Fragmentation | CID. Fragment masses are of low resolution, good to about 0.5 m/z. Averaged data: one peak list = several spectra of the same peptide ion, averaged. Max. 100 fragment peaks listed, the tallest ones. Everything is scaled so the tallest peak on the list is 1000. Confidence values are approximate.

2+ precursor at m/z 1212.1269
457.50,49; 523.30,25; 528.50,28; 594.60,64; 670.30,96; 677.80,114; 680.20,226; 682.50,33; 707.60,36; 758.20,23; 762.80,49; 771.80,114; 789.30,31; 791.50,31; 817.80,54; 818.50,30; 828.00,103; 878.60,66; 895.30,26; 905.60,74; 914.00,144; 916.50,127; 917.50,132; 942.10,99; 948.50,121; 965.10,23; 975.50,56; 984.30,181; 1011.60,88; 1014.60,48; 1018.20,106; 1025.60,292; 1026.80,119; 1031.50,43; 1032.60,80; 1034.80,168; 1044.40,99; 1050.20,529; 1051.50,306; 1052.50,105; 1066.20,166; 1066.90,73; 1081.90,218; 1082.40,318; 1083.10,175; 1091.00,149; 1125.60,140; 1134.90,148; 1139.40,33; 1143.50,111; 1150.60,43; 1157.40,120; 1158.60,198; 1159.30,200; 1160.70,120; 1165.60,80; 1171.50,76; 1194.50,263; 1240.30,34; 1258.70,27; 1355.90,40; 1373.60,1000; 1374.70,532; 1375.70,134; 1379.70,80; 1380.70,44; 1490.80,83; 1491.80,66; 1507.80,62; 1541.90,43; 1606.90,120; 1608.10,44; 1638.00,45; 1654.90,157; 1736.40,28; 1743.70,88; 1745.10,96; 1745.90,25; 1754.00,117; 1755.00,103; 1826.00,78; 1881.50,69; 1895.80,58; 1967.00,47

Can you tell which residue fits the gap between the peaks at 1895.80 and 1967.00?
It works out to 71.20, which fits alanine (A) (residue mass 71.04).

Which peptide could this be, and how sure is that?
YELHHHVQITDPAIVAAATLSH (0.99)

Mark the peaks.
670.30 = y7, 680.20 = b5, 789.30 = a6, 828.00 = b14^2+, 916.50 = b7, 948.50 = b17^2+, 1032.60 = y11-18, 1044.40 = b8, 1050.20 = y11, 1066.20 = y20^2+, 1091.00 = b20^2+, 1139.40 = b9-18, 1157.40 = b9, 1165.60 = y12, 1258.70 = b10, 1373.60 = b11, 1374.70 = b11 M+1, 1379.70 = y14, 1380.70 = y14 M+1, 1490.80 = y15-17, 1491.80 = y15-17 M+1, 1507.80 = y15, 1541.90 = b13, 1606.90 = y16, 1608.10 = y16 M+1, 1654.90 = b14, 1743.70 = y17, 1754.00 = b15, 1755.00 = b15 M+1, 1895.80 = b17, 1967.00 = b18

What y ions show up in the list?
y7, y11, y12, y14, y15, y16, y17 and y20.